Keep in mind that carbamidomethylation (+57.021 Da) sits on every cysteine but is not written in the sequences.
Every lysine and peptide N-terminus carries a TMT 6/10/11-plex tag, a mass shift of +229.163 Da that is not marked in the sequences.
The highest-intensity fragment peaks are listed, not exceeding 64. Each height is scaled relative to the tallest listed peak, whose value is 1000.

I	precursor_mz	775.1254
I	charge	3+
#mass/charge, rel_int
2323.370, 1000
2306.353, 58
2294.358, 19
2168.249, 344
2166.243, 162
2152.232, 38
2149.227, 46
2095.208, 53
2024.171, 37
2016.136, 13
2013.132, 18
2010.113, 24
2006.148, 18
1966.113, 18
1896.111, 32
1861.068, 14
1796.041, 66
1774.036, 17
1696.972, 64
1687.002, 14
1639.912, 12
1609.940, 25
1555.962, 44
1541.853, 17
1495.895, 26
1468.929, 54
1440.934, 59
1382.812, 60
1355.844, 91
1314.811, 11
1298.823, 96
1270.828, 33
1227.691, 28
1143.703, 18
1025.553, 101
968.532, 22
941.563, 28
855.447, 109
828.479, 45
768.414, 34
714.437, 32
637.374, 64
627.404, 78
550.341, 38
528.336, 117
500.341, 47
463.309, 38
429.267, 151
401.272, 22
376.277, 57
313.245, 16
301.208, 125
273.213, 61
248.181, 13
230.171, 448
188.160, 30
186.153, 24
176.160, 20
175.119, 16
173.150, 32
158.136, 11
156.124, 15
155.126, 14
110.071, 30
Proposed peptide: AQVVSNLKGISMSSSK
Confidence in the match: high, 99%
Modified residues: only the fixed ones
Chemical formula: C92[13C]12H182N23[15N]3O30S
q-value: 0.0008
Protein: Talin-1 (TLN1, Q9Y490)
Protein positions: 1299-1314
Protein's organism: Homo sapiens
Matched peaks:
230.17	tag ion
273.21	a(1)
301.21	b(1)
376.28	y(1)
401.27	a(2)
429.27	b(2)
463.31	y(2)
500.34	a(3)
528.34	b(3)
550.34	y(3)
627.40	b(4)
637.37	y(4)
714.44	b(5)
768.41	y(5)
828.48	b(6)
855.45	y(6)
941.56	b(7)
968.53	y(7)
1025.55	y(8)
1270.83	a(8)
1298.82	b(8)
1355.84	b(9)
1382.81	y(9)
1440.93	a(10)
1468.93	b(10)
1495.90	y(10)
1555.96	b(11)
1609.94	y(11)
1687.00	b(12)
1696.97	y(12)
1774.04	b(13)
1796.04	y(13)
1861.07	b(14)
2006.15	y(15)-NH3
2323.37	p

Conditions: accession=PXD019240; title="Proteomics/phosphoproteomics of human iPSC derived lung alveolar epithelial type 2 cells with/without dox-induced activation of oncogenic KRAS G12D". The sample derives from Homo sapiens. Experimental condition: strain: iPSC line with NKX2-1 GFP and SFTPC tdTomato reporters; material: iPSC-derived alveolar epithelial type 2 cells; genotype: doxycycline-inducible KRAS G12D in AAVS1; extract: whole proteome; tmt mix: doxycycline vs vehicle. Cleaved with trypsin. Data acquired on Q Exactive HF-X. Peaks come from MaxQuant's processed lists, in which most multiply charged fragments are given as 1+.